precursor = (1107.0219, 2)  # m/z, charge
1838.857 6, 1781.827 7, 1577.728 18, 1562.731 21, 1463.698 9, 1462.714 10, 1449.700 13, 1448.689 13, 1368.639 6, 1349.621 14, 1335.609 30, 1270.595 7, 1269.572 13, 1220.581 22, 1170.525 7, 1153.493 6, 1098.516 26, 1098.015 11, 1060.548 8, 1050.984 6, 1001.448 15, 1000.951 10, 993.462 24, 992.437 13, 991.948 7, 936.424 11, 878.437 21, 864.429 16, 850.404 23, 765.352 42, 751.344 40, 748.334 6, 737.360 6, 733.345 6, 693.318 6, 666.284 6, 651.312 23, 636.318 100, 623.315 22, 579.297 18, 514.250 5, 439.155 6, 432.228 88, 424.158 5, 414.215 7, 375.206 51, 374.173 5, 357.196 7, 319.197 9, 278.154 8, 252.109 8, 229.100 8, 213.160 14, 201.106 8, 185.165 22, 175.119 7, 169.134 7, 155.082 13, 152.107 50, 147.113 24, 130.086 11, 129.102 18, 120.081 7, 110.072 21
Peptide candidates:
* LVEGDHNIDC[Carbamidomethyl]K[Crotonyl]IDGFGPMK [99%]
Formula: C96H149N25O31S2
Calculated mass: 2212.0293 Da
Precursor error: -0.0 ppm
Cleavages seen: 16 of 18
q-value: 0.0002
Protein: Protein YjdM (yjdM, P0AFJ3)
Location: 84-102
Ions assigned: Imm-H (110.072), Imm-F (120.081), y1-H2O (129.102), y1-NH3 (130.086), y1 (147.113), internal GP (155.082), a2 (185.165), internal PM-CO (201.106), b2 (213.160), internal PM (229.100), internal HN (252.109), y2 (278.154), y3-H2O (357.196), y3 (375.206), y4-H2O (414.215), internal GDHN (424.158), y4 (432.228), internal EGDH (439.155), b5 (514.250), y5 (579.297), a6 (623.315), y6 (636.318), b6 (651.312), a7 (737.360), b7-NH3 (748.334), y7 (751.344), b7 (765.352), y14^2 (850.404), y8 (864.429), b8 (878.437), y16^2 (936.424), y17-H2O^2 (991.948), y17-NH3^2 (992.437), b9 (993.462), y17^2 (1000.951), y17^2 iso1 (1001.448), y9 (1060.548), precursor-H2O^2 (1098.015), precursor-NH3^2 (1098.516), b10 (1153.493), y10 (1220.581), y11 (1335.609), b11 (1349.621), y12 (1448.689), y12 iso1 (1449.700), b12 (1462.714), y13 (1562.731), b13 (1577.728), b15 (1781.827)

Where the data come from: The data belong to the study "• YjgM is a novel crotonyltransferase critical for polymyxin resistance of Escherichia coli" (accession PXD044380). The analysed material came from Escherichia coli. The sample: material: whole-cell protein; genotype: wild type; extract: crotonyl-lysine peptide enrichment. Proteins were cut into peptides with trypsin. Spectra were recorded on Q Exactive using HCD fragmentation.